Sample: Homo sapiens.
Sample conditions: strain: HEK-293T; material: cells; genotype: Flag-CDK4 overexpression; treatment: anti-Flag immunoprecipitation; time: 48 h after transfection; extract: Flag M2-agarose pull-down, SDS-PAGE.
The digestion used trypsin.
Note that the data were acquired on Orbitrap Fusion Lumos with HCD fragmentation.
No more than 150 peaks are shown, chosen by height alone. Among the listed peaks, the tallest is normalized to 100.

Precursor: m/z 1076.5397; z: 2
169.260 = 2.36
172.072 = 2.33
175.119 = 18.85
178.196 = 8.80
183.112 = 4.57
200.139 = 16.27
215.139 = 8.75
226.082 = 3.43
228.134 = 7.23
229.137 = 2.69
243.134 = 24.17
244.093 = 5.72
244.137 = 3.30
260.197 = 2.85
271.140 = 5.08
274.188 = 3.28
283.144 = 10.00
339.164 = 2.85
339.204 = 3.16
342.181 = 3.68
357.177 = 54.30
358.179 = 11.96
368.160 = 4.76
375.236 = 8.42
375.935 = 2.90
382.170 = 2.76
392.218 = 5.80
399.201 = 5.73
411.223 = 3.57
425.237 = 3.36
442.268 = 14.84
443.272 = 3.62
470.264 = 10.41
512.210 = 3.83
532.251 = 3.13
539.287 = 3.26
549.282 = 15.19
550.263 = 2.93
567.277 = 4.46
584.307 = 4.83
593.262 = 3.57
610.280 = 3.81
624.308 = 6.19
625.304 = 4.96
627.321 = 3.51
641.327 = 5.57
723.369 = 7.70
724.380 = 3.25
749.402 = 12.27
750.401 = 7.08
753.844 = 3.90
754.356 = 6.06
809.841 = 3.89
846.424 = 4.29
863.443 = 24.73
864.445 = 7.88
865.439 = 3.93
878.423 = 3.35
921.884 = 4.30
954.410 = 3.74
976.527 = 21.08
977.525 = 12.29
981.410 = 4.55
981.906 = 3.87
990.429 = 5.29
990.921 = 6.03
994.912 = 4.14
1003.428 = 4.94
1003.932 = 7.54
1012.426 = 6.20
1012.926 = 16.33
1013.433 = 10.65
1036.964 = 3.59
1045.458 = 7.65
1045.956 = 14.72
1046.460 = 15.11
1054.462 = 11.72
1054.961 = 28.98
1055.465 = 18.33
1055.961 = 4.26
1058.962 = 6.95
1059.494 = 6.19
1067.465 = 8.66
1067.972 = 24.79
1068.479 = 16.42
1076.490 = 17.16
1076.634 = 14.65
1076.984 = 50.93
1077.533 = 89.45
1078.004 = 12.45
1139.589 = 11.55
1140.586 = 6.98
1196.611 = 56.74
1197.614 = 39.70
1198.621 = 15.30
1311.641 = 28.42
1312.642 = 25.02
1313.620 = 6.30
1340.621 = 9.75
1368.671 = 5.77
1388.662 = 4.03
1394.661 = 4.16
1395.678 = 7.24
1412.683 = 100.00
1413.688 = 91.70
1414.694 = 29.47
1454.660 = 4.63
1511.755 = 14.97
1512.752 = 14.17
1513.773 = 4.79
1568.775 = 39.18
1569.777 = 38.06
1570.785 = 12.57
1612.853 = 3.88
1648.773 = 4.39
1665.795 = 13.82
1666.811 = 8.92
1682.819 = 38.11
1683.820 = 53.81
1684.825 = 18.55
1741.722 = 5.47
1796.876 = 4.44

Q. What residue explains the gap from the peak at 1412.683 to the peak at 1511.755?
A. The two peaks differ by 99.072; this matches valine (V), residue mass 99.068.

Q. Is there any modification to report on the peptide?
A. Modified: yes (propionamide on C16).

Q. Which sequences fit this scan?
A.
1. LENINGVTDGYLNSLC[+71.0371]TVR: good

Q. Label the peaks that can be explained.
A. [(172.072, "internal NG"), (175.119, "y1"), (200.139, "internal NI-CO"), (215.139, "a2"), (226.082, "internal EN-H2O"), (228.134, "internal NI"), (229.137, "internal NI isotope"), (243.134, "b2"), (244.093, "internal EN"), (244.137, "b2 isotope"), (271.140, "internal NGV"), (274.188, "y2"), (339.164, "b3-H2O"), (342.181, "internal NIN"), (357.177, "b3"), (358.179, "b3 isotope"), (375.236, "y3"), (399.201, "internal NING"), (442.268, "a4"), (443.272, "a4 isotope"), (470.264, "b4"), (532.251, "y4-NH3"), (549.282, "y4"), (567.277, "b5-NH3"), (584.307, "b5"), (641.327, "b6"), (723.369, "b7-NH3"), (749.402, "y6"), (750.401, "y6 isotope"), (863.443, "y7"), (864.445, "y7 isotope"), (976.527, "y8"), (977.525, "y8 isotope"), (1139.589, "y9"), (1140.586, "y9 isotope"), (1196.611, "y10"), (1197.614, "y10 isotope"), (1198.621, "y10 2nd isotope"), (1311.641, "y11"), (1312.642, "y11 isotope"), (1412.683, "y12"), (1413.688, "y12 isotope"), (1414.694, "y12 2nd isotope"), (1511.755, "y13"), (1512.752, "y13 isotope"), (1568.775, "y14"), (1569.777, "y14 isotope"), (1570.785, "y14 2nd isotope"), (1665.795, "y15-NH3"), (1666.811, "y15-NH3 isotope"), (1682.819, "y15"), (1683.820, "y15 isotope"), (1684.825, "y15 2nd isotope")]

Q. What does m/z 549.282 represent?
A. The peak at m/z 549.282 belongs to y4, i.e. the last 4 residues (CTVR), charge 1+.

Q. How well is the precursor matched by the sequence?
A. Using the theoretical m/z of 1076.5388, one obtains an error of +0.8 ppm.